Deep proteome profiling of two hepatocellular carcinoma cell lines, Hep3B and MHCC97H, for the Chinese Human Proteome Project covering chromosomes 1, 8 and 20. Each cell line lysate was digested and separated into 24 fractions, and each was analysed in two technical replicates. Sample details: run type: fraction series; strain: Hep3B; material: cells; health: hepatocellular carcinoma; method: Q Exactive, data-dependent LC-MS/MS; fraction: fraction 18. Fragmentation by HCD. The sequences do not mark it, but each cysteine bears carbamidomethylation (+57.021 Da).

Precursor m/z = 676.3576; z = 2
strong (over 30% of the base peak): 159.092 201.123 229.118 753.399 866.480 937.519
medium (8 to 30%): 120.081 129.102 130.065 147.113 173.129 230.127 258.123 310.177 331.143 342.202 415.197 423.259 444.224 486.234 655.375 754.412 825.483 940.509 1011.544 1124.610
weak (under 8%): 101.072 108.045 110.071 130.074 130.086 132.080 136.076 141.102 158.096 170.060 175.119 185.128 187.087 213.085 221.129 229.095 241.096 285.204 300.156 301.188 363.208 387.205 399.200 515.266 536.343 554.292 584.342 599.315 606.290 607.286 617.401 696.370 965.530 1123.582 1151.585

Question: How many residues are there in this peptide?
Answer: 11 residues in total.

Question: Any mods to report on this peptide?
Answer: No, there is none to report.

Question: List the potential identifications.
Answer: DIWALGCLLYK
Certainty: near certain

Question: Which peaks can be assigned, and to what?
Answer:
ion	m/z
imm(W)	159.09
a2	201.12
b2	229.12
y7	866.48
y8	937.52
y6	753.40
b3	415.20
b4	486.23
y1	147.11
y2	310.18
internal WA-CO	230.13
y3	423.26
internal LGC	331.14
internal WA	258.12
y1-H2O	129.10
internal LGCL	444.22
y9	1123.58
imm(Y)	136.08
y1-NH3	130.09
y5	696.37
a3	387.21
b5	599.32
internal AL	185.13
y4	536.34

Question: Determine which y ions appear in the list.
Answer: y1, y2, y3, y4, y5, y6, y7, y8 and y9.

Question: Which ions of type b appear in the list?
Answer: b2, b3, b4 and b5.